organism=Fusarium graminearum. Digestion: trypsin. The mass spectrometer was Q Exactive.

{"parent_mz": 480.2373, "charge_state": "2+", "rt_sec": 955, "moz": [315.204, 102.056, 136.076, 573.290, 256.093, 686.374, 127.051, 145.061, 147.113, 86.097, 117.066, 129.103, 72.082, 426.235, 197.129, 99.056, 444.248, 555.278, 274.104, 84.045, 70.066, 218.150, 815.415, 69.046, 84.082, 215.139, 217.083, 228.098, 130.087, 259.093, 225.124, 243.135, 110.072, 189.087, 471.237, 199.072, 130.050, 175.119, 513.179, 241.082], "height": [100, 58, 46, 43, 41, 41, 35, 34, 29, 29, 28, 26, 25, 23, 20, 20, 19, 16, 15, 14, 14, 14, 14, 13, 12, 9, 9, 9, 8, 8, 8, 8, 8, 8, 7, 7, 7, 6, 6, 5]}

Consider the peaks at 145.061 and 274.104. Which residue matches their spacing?
The observed gap, 129.043, agrees with the residue mass of glutamate (E), 129.043.

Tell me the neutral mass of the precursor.
958.460 Da, obtained as 2 × (m/z − 1.00728).

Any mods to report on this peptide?
No, none.

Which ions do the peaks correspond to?
m/z 147.113: y1
m/z 218.150: y2
m/z 315.204: y3
m/z 444.248: y4
m/z 573.290: y5
m/z 686.374: y6
m/z 815.415: y7
m/z 145.061: b2
m/z 274.104: b3
m/z 129.103: y1-18
m/z 130.087: y1-17
m/z 426.235: y4-18
m/z 555.278: y5-18
m/z 127.051: b2-18
m/z 256.093: b3-18
m/z 117.066: a2
m/z 471.237: p-18(2+)
m/z 189.087: int SE-28
m/z 199.072: int SE-18
m/z 215.139: int EI-28
m/z 217.083: int SE
m/z 225.124: int EI-18
m/z 241.082: int EE-18
m/z 243.135: int EI
m/z 259.093: int EE
m/z 70.066: imm P
m/z 84.045: imm E-18
m/z 84.082: imm K-17
m/z 86.097: imm L/I
m/z 102.056: imm E

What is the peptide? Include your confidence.
GSEIEEPAK
How sure: high, 99%